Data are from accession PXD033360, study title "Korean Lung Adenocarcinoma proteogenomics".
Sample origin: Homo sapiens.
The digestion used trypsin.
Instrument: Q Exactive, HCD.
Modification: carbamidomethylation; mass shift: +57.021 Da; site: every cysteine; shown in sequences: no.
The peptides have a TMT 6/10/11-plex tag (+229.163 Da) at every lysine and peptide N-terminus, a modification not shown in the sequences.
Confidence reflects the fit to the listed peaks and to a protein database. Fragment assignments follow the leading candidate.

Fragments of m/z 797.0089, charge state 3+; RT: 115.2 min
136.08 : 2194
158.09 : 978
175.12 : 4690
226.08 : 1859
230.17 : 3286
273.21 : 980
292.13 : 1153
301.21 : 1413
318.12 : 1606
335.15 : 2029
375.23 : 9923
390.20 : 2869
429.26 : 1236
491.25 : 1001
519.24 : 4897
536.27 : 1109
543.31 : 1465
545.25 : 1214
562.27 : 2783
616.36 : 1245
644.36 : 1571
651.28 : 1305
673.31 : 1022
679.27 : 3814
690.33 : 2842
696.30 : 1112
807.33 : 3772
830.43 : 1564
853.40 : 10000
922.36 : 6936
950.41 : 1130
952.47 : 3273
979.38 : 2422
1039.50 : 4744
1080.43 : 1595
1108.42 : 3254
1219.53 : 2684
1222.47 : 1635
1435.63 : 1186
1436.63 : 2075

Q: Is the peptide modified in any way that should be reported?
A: Nope.

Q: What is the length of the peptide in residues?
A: It contains 17 residues.

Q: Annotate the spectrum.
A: 175.12 y1, 335.15 y2, 562.27 y4, 690.33 y5, 853.40 y6, 952.47 y7, 1039.50 y8, 390.20 b1, 519.24 b2, 679.27 b3, 807.33 b4, 922.36 b5, 979.38 b6, 1108.42 b7, 1222.47 b8, 158.09 y1-NH3, 318.12 y2-NH3, 545.25 y4-NH3, 673.31 y5-NH3, 491.25 a2, 651.28 a3, 1080.43 a7, 292.13 internal YQ, 136.08 immonium Y, 230.17 intact tag

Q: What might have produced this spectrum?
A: CECQDGENQSVYQNLCR
Confidence: 0.99

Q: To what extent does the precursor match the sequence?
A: Calc. m/z 797.0105, error -2.0 ppm.

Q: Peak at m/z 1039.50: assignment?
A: m/z 1039.50 corresponds to y8, i.e. the last 8 residues (SVYQNLCR), charge 1+.